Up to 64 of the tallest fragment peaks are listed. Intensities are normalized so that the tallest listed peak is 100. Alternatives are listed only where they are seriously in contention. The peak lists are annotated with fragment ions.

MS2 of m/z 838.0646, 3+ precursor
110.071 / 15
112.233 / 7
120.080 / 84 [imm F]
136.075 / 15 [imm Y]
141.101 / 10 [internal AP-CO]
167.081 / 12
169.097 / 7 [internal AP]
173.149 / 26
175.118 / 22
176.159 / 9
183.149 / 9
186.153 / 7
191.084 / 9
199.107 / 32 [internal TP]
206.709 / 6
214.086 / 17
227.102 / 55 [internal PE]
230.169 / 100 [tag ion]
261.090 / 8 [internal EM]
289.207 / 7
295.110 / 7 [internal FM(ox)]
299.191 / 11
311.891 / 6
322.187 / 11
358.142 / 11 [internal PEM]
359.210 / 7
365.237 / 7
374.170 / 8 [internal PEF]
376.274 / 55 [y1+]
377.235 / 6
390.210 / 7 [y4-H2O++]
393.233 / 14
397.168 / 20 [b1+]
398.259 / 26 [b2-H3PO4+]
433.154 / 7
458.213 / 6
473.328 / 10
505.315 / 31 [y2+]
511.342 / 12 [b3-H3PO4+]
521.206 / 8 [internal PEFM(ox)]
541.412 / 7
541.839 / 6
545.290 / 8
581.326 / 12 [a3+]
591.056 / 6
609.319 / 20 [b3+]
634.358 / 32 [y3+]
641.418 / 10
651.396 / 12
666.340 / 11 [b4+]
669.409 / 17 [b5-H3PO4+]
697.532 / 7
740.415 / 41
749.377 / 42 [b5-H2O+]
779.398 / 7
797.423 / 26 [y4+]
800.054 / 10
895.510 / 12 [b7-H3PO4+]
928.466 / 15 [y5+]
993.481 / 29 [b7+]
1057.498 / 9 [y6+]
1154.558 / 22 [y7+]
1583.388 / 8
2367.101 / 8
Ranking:
1. (tmt)-S(ph)VIGTPEFM(ox)APEMYEEK(tmt), probability 0.99
Formula: C103[13C]8H173N20[15N]2O37PS2; Calculated mass: 2511.1720 Da; Bond coverage: 11 of 16; Observed mass: 2511.172 Da; Residues the ladder does not order: V2-I3, T5-E7, F8-A10

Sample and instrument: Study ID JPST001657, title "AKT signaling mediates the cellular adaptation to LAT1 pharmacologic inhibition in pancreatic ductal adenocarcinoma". Species: Homo sapiens. The peptides result from digestion with trypsin. Data acquired on Q Exactive.